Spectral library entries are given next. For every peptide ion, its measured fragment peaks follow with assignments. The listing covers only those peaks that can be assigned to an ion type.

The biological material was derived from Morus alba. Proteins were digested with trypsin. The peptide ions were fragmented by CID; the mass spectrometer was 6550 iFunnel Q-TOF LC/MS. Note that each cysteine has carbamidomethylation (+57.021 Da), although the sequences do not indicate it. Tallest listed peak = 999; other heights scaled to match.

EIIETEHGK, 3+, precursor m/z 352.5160
86.096; 999 "Imm-L/I"
102.053; 66 "a1"
110.068; 49 "Imm-H"
147.113; 128 "y1"
204.133; 39 "y2"
215.136; 115 "a2"
225.119; 123 "b2-H2O"
243.132; 145 "b2"
277.146; 67 "y5-H2O²⁺"
286.146; 64 "y5²⁺"
341.659; 322 "y6-H2O²⁺"
342.157; 61 "y6-NH3²⁺"
346.509; 82 "prec-H2O³⁺"
407.204; 156 "y7²⁺"
463.749; 63 "y8²⁺"
571.284; 116 "y5"
700.318; 53 "y6"
Certainty: near certain, 99%